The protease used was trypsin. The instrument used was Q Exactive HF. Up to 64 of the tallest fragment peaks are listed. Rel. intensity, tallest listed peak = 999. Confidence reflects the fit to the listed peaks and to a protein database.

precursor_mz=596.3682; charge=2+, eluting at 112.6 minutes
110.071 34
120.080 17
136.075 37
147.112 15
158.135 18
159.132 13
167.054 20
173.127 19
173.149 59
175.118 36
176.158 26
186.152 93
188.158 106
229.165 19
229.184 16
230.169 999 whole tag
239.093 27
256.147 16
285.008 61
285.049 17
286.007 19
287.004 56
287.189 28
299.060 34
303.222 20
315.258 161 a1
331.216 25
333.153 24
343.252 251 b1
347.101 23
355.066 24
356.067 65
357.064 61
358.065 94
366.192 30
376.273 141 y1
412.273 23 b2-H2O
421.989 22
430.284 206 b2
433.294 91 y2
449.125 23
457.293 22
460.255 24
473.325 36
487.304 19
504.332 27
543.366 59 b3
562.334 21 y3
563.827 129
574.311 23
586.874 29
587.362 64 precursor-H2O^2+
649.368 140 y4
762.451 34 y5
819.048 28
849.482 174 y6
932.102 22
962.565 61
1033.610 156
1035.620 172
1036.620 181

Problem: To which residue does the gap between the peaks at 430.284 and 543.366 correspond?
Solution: Peak-to-peak difference 113.082; matches leucine or isoleucine (L/I), residue mass 113.084.

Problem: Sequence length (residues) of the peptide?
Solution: The peptide has 7 residues.

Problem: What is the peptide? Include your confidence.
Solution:
1) (tmt)-LSLSEGK(tmt): 0.99

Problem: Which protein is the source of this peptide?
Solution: Cytokine-like nuclear factor N-PAC (Glyr1, Q922P9, Mus musculus), residues 129 to 135; the same sequence is also encoded elsewhere (other genes: 2).

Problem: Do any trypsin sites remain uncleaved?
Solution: No missed sites.

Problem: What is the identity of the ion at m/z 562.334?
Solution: The ion y3 accounts for m/z 562.334: the last 3 residues (EGK), charge 1+.